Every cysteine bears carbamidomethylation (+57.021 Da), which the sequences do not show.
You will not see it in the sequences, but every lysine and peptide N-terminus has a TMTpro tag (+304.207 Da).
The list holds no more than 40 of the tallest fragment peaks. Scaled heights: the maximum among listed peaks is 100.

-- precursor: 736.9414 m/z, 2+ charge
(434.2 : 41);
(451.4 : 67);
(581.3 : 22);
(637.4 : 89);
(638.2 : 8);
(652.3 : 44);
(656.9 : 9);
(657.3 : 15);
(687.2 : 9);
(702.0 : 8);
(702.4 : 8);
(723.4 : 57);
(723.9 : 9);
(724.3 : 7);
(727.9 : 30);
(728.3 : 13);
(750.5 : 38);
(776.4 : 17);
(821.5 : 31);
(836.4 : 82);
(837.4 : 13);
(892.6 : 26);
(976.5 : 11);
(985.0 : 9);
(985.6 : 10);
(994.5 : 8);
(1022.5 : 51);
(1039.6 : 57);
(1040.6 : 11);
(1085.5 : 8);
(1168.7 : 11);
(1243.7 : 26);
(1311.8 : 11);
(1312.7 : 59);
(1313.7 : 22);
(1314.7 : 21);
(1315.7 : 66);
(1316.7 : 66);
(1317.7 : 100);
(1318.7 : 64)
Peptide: EFAALWK [99%]
Modified residues: only the fixed ones
Calculated mass: 1471.8684 Da
Precursor mass error: -0.1 ppm
Intensity explained: 53%
Backbone bonds with an ion: 6 of 6
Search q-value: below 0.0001
Source protein: Dihydrofolate reductase (KY5_7558, A0A291QM35)
Position in protein: 74-80
Taxon: Streptomyces formicae
Peaks accounted for: 637.4 = y2, 836.4 = b5, 451.4 = y1, 1039.6 = y6, 723.4 = b4, 1022.5 = b6, 652.3 = b3, 434.2 = b1, 750.5 = y3, 821.5 = y4, 727.9 = precursor-18^2, 892.6 = y5, 581.3 = b2, 837.4 = b5 M+1, 1040.6 = y6 M+1, 638.2 = y2 M+1

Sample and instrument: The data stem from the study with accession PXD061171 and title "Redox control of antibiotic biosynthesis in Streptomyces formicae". Material from Streptomyces formicae was analysed. The digesting enzyme was trypsin. The peptide ions were fragmented by CID; the mass spectrometer was Orbitrap Eclipse. Fragment masses are of low resolution, good to about 0.5 m/z.